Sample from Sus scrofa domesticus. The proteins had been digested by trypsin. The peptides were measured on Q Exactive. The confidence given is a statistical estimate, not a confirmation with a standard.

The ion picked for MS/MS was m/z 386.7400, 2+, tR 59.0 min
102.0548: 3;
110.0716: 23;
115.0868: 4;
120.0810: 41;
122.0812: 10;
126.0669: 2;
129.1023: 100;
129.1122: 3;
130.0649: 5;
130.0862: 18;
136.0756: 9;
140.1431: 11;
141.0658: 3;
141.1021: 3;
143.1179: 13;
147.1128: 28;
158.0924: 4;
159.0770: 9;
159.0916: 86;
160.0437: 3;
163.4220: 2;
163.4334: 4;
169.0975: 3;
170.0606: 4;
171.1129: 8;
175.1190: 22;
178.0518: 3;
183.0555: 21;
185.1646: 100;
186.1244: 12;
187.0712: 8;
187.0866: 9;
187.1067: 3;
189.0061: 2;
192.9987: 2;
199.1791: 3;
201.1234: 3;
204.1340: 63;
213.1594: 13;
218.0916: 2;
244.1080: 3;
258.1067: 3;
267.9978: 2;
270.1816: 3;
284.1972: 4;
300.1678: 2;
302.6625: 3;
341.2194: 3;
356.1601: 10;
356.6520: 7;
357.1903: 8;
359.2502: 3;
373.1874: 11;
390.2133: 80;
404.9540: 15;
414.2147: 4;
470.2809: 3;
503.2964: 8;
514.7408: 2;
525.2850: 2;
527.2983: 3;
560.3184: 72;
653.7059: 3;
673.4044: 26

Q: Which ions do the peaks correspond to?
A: y1 at 147.1128 | y2 at 204.1340 | y3 at 390.2133 | y4 at 503.2964 | y5 at 560.3184 | y6 at 673.4044 | b2 at 213.1594 | b3 at 270.1816 | y1-H2O at 129.1023 | y1-NH3 at 130.0862 | y2-H2O at 186.1244 | y2-NH3 at 187.1067 | y3-NH3 at 373.1874 | a2 at 185.1646 | int. LG-CO at 143.1179 | int. LG at 171.1129 | int. WG at 244.1080 | int. LGL at 284.1972 | int. LW at 300.1678 | int. GLW at 357.1903 | int. GLWG at 414.2147 | imm(W) at 159.0916

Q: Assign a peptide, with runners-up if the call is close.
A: VLGLWGK (prob. 0.99)

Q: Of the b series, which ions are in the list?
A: b2 and b3.

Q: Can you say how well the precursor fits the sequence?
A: The error is +1.5 ppm, given a calculated m/z of 386.7394.